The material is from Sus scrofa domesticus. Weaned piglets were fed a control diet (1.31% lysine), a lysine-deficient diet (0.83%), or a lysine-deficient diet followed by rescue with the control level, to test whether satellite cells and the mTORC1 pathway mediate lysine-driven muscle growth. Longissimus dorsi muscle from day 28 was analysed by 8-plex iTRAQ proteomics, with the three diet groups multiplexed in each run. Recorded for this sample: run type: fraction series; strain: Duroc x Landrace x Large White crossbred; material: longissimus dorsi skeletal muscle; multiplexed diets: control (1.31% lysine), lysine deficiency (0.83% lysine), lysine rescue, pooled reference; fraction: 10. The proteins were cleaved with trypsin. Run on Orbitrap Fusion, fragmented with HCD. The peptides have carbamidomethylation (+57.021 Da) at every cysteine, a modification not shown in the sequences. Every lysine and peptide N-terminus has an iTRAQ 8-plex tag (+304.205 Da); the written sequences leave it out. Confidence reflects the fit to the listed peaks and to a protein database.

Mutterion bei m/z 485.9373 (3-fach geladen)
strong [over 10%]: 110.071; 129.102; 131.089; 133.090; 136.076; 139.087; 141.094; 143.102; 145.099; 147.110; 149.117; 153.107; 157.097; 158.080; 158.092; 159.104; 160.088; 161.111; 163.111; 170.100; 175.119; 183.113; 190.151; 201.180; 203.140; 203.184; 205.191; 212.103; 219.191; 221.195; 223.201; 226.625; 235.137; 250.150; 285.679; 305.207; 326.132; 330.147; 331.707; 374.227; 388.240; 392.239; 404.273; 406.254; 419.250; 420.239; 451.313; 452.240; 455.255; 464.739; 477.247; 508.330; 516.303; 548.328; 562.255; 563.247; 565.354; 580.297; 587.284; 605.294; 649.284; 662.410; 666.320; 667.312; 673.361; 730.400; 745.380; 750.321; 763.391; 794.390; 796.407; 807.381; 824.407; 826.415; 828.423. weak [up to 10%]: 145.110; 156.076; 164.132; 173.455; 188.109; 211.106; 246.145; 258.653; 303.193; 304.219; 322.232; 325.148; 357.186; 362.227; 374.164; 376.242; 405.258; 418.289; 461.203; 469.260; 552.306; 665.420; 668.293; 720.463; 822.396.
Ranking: {"M(+15.99)QVDPNK": 0.90}
Theoretical neutral mass: 1454.8013 Da
Bond coverage: 5 of 6
Residues whose order the peaks leave open: V3-D4
Ions assigned: 451.31 y1 | 565.35 y2 | 662.41 y3 | 331.71 y3++ | 452.24 b1 | 580.30 b2 | 794.39 b4 | 548.33 y2-NH3 | 516.30 b2-CH4SO | 552.31 a2 | 305.21 intact tag